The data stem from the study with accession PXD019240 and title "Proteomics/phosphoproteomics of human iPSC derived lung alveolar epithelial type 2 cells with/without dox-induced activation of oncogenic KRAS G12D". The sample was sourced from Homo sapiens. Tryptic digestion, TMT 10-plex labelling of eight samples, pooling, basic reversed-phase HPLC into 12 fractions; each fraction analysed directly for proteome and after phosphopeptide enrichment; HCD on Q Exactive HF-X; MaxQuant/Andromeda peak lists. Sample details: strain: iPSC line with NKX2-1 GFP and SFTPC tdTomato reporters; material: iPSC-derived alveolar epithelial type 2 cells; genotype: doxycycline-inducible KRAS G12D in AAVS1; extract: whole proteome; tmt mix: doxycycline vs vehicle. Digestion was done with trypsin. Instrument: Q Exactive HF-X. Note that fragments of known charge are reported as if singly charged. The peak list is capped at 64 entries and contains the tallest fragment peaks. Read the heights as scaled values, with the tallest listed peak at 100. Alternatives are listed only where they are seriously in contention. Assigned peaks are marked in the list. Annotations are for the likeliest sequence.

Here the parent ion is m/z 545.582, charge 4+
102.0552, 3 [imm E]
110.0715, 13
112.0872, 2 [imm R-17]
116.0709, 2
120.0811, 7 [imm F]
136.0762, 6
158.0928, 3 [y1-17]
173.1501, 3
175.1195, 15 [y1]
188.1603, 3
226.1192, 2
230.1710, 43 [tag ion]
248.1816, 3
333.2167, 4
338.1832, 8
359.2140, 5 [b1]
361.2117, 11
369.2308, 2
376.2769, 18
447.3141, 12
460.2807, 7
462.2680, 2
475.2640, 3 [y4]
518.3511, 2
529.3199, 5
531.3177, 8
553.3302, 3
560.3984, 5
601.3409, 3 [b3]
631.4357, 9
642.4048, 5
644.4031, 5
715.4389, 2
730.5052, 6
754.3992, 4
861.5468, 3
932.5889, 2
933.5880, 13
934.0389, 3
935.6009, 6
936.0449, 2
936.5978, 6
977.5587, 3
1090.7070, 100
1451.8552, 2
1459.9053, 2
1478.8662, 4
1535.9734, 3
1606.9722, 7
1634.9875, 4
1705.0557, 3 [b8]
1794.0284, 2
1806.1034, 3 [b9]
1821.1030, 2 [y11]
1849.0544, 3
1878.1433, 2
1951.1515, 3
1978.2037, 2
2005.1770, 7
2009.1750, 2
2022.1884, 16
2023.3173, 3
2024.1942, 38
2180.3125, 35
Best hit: (+229.16)-EIEFLK(+229.16)K(+229.16)ETAQR 90%
Modified residues: a TMT 6/10/11-plex tag on the N-terminus, a TMT 6/10/11-plex tag on K6 and a TMT 6/10/11-plex tag on K7
Elemental formula: C90[13C]12H170N21[15N]3O27
Theoretical neutral mass: 2178.2981 Da
Protein match: Neurabin-2 (PPP1R9B, Q96SB3)
Position in protein: 769-780
Observed mass: 2178.299 Da